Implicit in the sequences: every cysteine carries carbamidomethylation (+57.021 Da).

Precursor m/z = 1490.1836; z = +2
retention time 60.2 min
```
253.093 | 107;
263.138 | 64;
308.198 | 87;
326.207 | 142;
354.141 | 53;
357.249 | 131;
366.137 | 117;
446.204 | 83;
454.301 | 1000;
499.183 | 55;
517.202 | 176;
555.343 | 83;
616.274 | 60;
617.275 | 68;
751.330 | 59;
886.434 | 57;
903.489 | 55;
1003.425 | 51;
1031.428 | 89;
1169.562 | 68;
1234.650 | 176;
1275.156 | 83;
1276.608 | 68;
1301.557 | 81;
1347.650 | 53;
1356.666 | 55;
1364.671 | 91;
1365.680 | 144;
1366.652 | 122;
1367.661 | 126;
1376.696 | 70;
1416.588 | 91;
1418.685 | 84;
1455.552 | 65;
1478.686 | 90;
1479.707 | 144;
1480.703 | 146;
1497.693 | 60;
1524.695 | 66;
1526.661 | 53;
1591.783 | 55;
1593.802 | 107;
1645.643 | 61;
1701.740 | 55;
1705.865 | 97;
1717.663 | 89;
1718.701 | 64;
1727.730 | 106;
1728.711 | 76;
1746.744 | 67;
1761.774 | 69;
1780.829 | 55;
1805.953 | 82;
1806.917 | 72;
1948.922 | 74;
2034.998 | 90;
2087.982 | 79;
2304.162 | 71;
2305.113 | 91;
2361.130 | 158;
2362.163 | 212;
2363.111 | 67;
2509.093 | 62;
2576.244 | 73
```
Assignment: GTNEDMVFHGNVDNNTPYANSFTPPIK (confidence 90%)
Elemental formula: C130H191N35O44S; Matched intensity: 34%; Bond coverage: 9 of 26; Source protein: EGF like repeats and discoidin domains 3 (EDIL3, A0AC11CAJ0); Position in protein: 264-290; Precursor neutral mass: 2978.353 Da
Assigned peaks: 357.249 [y3] | 454.301 [y4] | 555.343 [y5] | 903.489 [y8] | 1234.650 [y11] | 1948.922 [y18] | 1031.428 [b9] | 1301.557 [b12] | 1416.588 [b13] | 1003.425 [b18^2] | 499.183 [b5-18] | 1727.730 [b16-18] | 1728.711 [b16-17] | 308.198 [int. PPI] | 446.204 [int. PYAN]

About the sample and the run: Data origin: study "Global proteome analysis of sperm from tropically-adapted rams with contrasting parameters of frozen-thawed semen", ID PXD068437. Sample species: Ovis aries. Sample details: strain: hair sheep. Digest: trypsin. Instrument: Q Exactive Plus.